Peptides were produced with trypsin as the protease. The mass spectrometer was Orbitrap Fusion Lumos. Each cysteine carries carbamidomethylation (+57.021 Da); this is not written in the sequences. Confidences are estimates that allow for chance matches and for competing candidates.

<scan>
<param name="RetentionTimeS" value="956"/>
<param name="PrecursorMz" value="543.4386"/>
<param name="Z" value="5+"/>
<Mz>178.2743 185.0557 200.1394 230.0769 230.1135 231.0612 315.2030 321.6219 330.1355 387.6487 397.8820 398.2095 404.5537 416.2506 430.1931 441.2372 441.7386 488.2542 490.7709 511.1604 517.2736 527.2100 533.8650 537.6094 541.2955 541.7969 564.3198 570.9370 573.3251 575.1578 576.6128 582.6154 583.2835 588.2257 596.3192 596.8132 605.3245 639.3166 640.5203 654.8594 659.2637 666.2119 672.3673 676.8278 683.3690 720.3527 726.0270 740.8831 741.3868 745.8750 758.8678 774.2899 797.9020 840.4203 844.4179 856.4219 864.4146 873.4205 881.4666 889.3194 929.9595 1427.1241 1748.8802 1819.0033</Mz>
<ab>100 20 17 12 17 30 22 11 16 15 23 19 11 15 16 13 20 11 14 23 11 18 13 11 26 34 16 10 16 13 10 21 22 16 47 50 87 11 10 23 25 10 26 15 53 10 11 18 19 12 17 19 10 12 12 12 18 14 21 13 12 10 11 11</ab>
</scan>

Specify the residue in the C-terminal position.
That is lysine (K).

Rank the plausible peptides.
AKDDNDDDDDNDGVQTVHITHVM[Oxidation]K
Estimated confidence: 99%
Alternative assignments: none close

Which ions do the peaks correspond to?
200.1394: b2
230.0769: internal DN
230.1135: internal QT
231.0612: internal DD
321.6219: b6-NH3 2+
330.1355: b6 2+
387.6487: b7 2+
430.1931: b4
441.2372: y7 2+
490.7709: y8 2+
527.2100: b5-NH3
541.2955: y9 2+
541.7969: y9 2+ iso1
573.3251: y10-CH4SO 2+
596.3192: y10-H2O 2+
596.8132: y10-NH3 2+
605.3245: y10 2+
654.8594: y11 2+
659.2637: b6
666.2119: b12-NH3 2+
683.3690: y12 2+
740.8831: y13 2+
741.3868: y13 2+ iso1
774.2899: b7
797.9020: y14 2+
881.4666: y7
889.3194: b8

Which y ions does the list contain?
y7, y8, y9, y10, y11, y12, y13 and y14.

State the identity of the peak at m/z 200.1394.
Identity of m/z 200.1394: b2 - the first 2 residues (AK), charge 1+.

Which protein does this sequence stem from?
Origin recognition complex subunit 1 (ORC1, P54784), residues 757 to 780.

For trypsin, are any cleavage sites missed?
1, C-terminal to K2.